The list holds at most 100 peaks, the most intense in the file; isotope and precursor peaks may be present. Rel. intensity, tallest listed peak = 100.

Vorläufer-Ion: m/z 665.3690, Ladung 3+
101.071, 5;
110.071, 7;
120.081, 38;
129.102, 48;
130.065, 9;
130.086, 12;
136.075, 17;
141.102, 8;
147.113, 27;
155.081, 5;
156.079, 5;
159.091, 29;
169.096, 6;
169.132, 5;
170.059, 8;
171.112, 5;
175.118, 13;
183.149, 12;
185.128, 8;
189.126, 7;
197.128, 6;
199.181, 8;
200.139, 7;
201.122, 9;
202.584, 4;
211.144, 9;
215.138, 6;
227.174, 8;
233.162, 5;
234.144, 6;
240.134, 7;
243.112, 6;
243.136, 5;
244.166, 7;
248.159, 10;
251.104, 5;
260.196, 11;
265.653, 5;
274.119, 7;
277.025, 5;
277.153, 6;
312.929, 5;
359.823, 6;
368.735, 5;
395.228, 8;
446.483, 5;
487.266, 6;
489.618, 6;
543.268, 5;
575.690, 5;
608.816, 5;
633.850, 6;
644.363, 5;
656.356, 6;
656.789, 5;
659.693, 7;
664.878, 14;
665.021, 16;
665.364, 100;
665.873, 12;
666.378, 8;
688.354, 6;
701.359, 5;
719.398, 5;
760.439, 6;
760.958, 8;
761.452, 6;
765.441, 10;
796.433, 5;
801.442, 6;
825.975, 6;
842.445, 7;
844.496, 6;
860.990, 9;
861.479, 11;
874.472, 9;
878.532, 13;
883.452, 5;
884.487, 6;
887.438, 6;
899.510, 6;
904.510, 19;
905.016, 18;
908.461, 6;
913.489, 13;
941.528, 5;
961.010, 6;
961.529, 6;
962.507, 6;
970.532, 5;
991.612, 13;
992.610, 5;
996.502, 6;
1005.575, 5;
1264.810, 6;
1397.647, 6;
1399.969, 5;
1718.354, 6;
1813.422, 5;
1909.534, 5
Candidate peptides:
1) WSAESNSLKIIVTGLFTK (very high, 99%)
Explained intensity: 41% | Bonds covered: 9 of 17
Identified fragments: {"665.364": "precursor(3+)", "129.102": "y1-H2O", "120.081": "F immonium", "159.091": "W immonium", "147.113": "y1", "904.510": "y17(2+)", "905.016": "y17(2+) 13C", "878.532": "y8", "991.612": "y9", "130.086": "y1-NH3", "765.441": "y7", "248.159": "y2", "860.990": "y16(2+)", "760.958": "y14(2+)", "395.228": "y3", "274.119": "b2", "659.693": "precursor-NH3(3+)", "656.356": "b12-NH3(2+)", "992.610": "y9 13C"}

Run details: The sample: run type: standard. The data were collected using HCD fragmentation. The sample consists of synthetic peptides.